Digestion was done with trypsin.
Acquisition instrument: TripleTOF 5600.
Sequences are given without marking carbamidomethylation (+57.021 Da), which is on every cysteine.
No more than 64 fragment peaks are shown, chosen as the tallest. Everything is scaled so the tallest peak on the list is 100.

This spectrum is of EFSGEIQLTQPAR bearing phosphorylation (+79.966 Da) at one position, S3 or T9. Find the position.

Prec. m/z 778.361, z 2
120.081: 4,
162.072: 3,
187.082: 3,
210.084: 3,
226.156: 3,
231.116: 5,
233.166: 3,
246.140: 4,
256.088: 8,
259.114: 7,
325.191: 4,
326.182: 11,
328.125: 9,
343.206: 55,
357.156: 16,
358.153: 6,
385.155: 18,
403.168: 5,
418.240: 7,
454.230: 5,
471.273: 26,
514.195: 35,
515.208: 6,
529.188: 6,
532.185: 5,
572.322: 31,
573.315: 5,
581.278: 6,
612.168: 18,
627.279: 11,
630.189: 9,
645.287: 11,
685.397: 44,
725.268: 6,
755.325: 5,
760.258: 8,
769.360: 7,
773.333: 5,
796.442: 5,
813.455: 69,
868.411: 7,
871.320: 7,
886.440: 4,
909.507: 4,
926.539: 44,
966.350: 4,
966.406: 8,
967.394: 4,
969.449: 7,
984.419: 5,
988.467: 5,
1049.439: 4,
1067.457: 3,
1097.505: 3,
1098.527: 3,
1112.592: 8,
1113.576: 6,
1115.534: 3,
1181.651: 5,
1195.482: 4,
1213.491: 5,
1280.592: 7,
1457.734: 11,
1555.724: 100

Localization to S3 is in line with y6 at 685.397, y7 at 813.455 and y8 at 926.539; localization to T9 is not. Assigned site S3: EFS(+79.97)GEIQLTQPAR.

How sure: high, 99%
What each peak is: y7 = 813.455, y3 = 343.206, y8 = 926.539, y6 = 685.397, y5 = 572.322, y4 = 471.273, b5-H2O = 612.168, b6-H3PO4 = 645.287, y3-NH3 = 326.182, b5 = 630.189, y10 = 1112.592, b8-H2O = 966.406, parent-H2O++ = 769.360, b7 = 871.320, b6-H2O = 725.268, b7-H3PO4 = 773.333, b4-H3PO4 = 403.168, b10 = 1213.491, b8 = 984.419, y7-NH3 = 796.442, b8-H3PO4 = 886.440, b10-H2O = 1195.482, Imm-F = 120.081, y8-NH3 = 909.507, b8-NH3 = 967.394, b9-H2O = 1067.457, b10-H3PO4 = 1115.534